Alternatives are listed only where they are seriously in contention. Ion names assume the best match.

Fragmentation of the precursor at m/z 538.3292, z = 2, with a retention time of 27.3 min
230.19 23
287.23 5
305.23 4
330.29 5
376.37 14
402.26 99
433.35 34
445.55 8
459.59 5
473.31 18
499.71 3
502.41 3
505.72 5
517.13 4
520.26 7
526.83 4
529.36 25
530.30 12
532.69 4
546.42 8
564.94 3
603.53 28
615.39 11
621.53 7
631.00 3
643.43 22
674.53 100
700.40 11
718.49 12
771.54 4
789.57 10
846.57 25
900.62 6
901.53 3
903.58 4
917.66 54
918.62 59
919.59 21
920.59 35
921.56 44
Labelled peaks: y1+ +K[TMT6plex] = 376.37; y2+ +G = 433.35; y3+ +L = 546.42; y4+ +G = 603.53; y5+ +A = 674.53; y6+ +D = 789.57; b1+ +[TMT6plex]-G = 287.23; b2+ +D = 402.26; b3+ +A = 473.31; b5+ +GL = 643.43; b6+ +G = 700.40; y6-H2O+ = 771.54; a4+ = 502.41; a5+ = 615.39
Proposed peptide: [TMT6plex]-GDAGLGK[TMT6plex] - very strong, 99%
Elemental formula: C41[13C]8H84N10[15N]2O14
Calculated mass: 1074.6439 Da
Precursor error: -0.1 ppm
Matched intensity: 49%
Bonds covered: 6 of 6
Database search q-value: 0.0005
Neutral mass: 1074.644 Da
Order not fixed by the main ion series: none

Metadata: The analysed material came from Homo sapiens. Enzyme: trypsin. Acquisition: CID on Orbitrap Fusion Lumos. The fragment scans are low resolution (about ±0.5 m/z).